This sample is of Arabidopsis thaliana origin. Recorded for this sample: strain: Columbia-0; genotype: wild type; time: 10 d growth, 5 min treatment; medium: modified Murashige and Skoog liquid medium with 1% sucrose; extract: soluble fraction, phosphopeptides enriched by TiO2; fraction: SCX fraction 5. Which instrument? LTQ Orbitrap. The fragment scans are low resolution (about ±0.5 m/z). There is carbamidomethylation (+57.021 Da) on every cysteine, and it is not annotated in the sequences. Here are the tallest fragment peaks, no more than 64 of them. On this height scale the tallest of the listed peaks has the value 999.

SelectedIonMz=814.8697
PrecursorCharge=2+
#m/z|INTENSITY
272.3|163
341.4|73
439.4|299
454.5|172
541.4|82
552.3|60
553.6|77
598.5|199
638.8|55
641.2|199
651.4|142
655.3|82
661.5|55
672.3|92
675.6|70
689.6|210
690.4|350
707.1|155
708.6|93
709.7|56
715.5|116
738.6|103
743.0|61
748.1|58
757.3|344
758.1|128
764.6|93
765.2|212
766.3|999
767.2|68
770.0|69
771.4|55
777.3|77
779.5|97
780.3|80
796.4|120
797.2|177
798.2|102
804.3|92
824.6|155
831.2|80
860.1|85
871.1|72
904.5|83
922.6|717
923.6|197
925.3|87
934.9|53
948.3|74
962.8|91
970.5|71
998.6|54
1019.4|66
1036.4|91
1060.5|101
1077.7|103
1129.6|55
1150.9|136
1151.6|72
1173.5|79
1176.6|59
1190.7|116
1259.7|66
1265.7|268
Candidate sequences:
- YSLDNNPSSVLS[Phospho]PR	0.99
Explained intensity: 50%
Cleavages seen: 10 of 13
Source protein: Plant UBX domain-containing protein 9 (PUX9, Q4V3D3)
Residues: 213-226
Protein's organism: Arabidopsis thaliana
Observed mass: 1627.725 Da
Assignments: 272.3 -> y2+; 439.4 -> y3+; 552.3 -> y4+; 651.4 -> y5+; 738.6 -> y6+; 922.6 -> y8+; 1036.4 -> y9+; 1150.9 -> y10+; 1265.7 -> y11+; 804.3 -> b7+; 1077.7 -> b10+; 1190.7 -> b11+; 341.4 -> y3-H3PO4+; 454.5 -> y4-H3PO4+; 553.6 -> y5-H3PO4+; 824.6 -> y8-H3PO4+; 904.5 -> y8-H2O+; 641.2 -> y12-H3PO4++; 1060.5 -> b10-NH3+; 1259.7 -> b12-H3PO4+; 766.3 -> prec-H3PO4++; 923.6 -> y8+ isotope